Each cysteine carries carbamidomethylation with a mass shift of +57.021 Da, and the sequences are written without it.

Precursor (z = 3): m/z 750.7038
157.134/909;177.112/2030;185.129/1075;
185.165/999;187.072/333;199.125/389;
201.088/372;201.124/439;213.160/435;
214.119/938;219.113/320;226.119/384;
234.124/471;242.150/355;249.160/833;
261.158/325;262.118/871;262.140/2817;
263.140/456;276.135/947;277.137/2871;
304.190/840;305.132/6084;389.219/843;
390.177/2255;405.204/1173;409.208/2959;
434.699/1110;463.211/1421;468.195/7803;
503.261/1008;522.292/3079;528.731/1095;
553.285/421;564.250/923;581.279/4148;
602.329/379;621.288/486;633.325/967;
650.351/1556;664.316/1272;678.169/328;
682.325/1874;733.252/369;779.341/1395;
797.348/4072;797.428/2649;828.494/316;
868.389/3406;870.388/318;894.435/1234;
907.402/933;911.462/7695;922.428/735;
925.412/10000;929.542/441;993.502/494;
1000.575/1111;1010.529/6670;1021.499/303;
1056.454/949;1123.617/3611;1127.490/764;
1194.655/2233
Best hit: (+26)-MFYITDAGMALVNFQLFDK, probability 0.85
Error: -0.2 ppm; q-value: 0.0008; Species: Cupriavidus necator; Observed mass: 2249.090 Da; Order not fixed by the main ion series: M1-F2, N13-F14, D18-K19
Assigned peaks:
int. AL-CO 157.13
int. AL 185.13
int. LV-CO 185.17
int. DA 187.07
int. LV 213.16
int. VN 214.12
int. NF-CO 234.12
int. QL 242.15
int. LF 261.16
int. NF 262.12
y2+ 262.14
int. FQ 276.14
a2+ 277.14
b2+ 305.13
int. FQL 389.22
int. NFQ 390.18
y3+ 409.21
b3+ 468.20
int. NFQL 503.26
y4+ 522.29
a4+ 553.29
b4+ 581.28
y5-NH3+ 633.33
y5+ 650.35
b5-H2O+ 664.32
b5+ 682.33
b6-H2O+ 779.34
b6+ 797.35
b7+ 868.39
y7-NH3+ 894.44
b8-H2O+ 907.40
y7+ 911.46
b8+ 925.41
y8-NH3+ 993.50
y8+ 1010.53
b9+ 1056.45
y9+ 1123.62
b10+ 1127.49
y10+ 1194.66

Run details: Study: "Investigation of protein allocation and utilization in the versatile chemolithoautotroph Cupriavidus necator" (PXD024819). Sample species: Cupriavidus necator H16. The sample: strain: H16 (DSM 428); genome: GCA_000009285.2; material: whole cells; setting: chemostat steady state; medium: minimal medium, ammonium limitation (fructose carbon source); dilution rate: 0.20 per hour. Proteolysis was carried out with trypsin. Run on Q Exactive HF, fragmented with HCD.